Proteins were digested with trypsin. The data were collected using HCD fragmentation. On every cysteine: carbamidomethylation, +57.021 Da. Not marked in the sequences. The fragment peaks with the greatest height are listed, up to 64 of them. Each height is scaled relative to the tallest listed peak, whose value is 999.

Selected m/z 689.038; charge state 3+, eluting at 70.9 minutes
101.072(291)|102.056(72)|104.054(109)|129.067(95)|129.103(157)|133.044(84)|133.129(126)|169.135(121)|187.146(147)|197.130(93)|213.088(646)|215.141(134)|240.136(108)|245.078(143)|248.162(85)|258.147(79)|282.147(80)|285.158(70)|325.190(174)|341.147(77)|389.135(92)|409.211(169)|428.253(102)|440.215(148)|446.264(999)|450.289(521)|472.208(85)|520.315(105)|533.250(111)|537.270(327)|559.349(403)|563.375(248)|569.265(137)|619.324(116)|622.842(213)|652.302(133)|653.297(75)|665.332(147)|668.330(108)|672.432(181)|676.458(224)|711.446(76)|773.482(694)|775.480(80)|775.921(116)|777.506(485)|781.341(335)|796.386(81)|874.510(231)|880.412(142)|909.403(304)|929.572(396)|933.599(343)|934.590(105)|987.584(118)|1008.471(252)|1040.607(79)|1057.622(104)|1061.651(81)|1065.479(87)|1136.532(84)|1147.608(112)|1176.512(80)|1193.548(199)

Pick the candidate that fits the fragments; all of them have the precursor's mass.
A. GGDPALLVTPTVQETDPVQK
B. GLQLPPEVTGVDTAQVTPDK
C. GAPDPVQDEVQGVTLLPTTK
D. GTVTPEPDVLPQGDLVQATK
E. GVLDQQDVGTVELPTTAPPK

Candidate C, GAPDPVQDEVQGVTLLPTTK. Compare the matched b and y ions: 0 for A, 1 for B, 15 for C, 2 for D and 0 for E.

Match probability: 99%
Interpreted peaks:
mz,ion
101.072,a2
102.056,immonium E
129.067,b2
129.103,y1-H2O
169.135,int(PV-CO)
187.146,int(TL-CO)
197.130,int(PV)
213.088,int(PD)
215.141,int(TL)
240.136,int(GVT-H2O)
245.078,int(DE)
248.162,y2
258.147,int(GVT)
285.158,int(VQG)
325.190,int(PVQ)
341.147,b4
409.211,int(PDPV)
428.253,y4-H2O
440.215,int(DPVQ)
446.264,y4
472.208,int(VQDE)
520.315,y10-H2O^2
537.270,b6
559.349,y5
652.302,int(PDPVQD)
665.332,b7
668.330,int(PVQDEV)
672.432,y6
773.482,y7
909.403,b9
929.572,y9
1008.471,b10
1040.607,y10-NH3
1057.622,y10
1136.532,b11
1176.512,b12-NH3
1193.548,b12